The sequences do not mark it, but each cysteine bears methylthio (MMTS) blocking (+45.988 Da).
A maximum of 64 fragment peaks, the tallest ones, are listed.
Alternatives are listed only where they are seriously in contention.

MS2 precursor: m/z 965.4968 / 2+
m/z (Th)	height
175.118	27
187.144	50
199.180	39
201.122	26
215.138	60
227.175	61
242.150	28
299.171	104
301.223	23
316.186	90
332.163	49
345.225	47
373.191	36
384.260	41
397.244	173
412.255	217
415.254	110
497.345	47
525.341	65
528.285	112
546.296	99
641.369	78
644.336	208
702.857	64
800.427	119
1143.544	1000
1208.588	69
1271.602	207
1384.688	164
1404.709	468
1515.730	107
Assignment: TITVMLQPMDGVPSDVAR
Posterior probability: 99%
Mods: none; Mass error: +4.7 ppm; Bonds covered: 10 of 17; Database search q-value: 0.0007; Precursor neutral mass: 1928.979 Da; Stretches of unproven order: T1-I2, P8-D10, G11-V12, P13-D15, V16-A17
Ions assigned:
ion	m/z
y1	175.118
a2	187.144
TV internal	201.122
b2	215.138
LQ internal	242.150
b3	316.186
TVM internal	332.163
y3	345.225
MLQ internal	373.191
b4-18	397.244
b4	415.254
b5-18	528.285
b5	546.296
b6-18	641.369
y6	644.336
y8	800.427
y11	1143.544
y12	1271.602
y13	1384.688
y14	1515.730

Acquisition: The sample analysed here came from Heligmosomoides polygyrus bakeri. The sample: material: excretory-secretory products; time: L4 stage (6 days post infection). Proteolytic enzyme: trypsin. Measured on LTQ Orbitrap Elite.